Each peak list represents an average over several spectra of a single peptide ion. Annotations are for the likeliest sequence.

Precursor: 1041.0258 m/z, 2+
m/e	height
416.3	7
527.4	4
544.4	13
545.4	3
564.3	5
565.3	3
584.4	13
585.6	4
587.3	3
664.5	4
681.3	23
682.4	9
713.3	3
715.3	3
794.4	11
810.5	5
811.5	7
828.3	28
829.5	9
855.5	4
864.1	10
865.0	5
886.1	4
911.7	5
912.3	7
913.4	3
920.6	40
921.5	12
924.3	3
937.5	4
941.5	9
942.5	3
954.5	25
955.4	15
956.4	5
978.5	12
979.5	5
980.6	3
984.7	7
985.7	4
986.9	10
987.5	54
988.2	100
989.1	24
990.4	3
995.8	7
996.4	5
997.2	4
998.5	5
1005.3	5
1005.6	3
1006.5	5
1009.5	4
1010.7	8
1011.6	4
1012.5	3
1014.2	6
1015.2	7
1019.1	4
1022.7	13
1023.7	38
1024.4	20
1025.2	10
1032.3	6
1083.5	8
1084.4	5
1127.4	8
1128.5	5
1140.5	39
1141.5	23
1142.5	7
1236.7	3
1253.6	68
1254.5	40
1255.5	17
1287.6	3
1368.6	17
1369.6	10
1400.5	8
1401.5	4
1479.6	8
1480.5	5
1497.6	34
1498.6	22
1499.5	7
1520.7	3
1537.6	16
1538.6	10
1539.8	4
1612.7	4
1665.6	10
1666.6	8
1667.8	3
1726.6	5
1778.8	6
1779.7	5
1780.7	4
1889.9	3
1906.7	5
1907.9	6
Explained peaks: {"y3 +IQR": 416.3, "y4 +Q": 544.4, "y5 +H": 681.3, "y6 +L": 794.4, "y7 +C[+57.0215]": 954.5, "y8 +E": 1083.5, "y9 +G": 1140.5, "y10 +L": 1253.6, "y11 +D": 1368.6, "y12 +E": 1497.6, "y13 +D": 1612.7, "y14 +N": 1726.6, "y14^2": 864.1, "y15^2 +L": 920.6, "b5": 584.4, "b6 +E": 713.3, "b7 +D": 828.3, "b8 +L": 941.5, "b9 +G": 998.5, "b10 +E": 1127.4, "b11 +C[+57.0215]": 1287.6, "b12 +L": 1400.5, "b13 +H": 1537.6, "b14 +Q": 1665.6, "b15 +I": 1778.8, "b16 +Q": 1906.7, "y7-17": 937.5, "y10-17": 1236.7, "y12-18": 1479.6, "b7-18": 810.5, "b7-17": 811.5, "b8-17": 924.3, "b13-17": 1520.7, "b16-17": 1889.9, "y4+i": 545.4, "b5+i": 585.6, "y5+i": 682.4, "b8+i": 942.5, "y7+i": 955.4, "y8+i": 1084.4, "b10+i": 1128.5, "y9+i": 1141.5, "y10+i": 1254.5, "y11+i": 1369.6, "b12+i": 1401.5, "y12-18+i": 1480.5, "y12+i": 1498.6, "b13+i": 1538.6, "b14+i": 1666.6, "b15+i": 1779.7}
Best candidate: IKLNDEDLGEC[+57.0215]LHQIQR
Match probability: 99%
Alternative assignments: none close
Elemental formula: C87H145N27O30S
Bonds covered: 15 of 16
Taxon: Rattus norvegicus
Residues whose order the peaks leave open: I1-K2

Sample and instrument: Material from Rattus norvegicus was analysed. The fragments were produced by CID. Fragment m/z values are accurate only to about 0.5.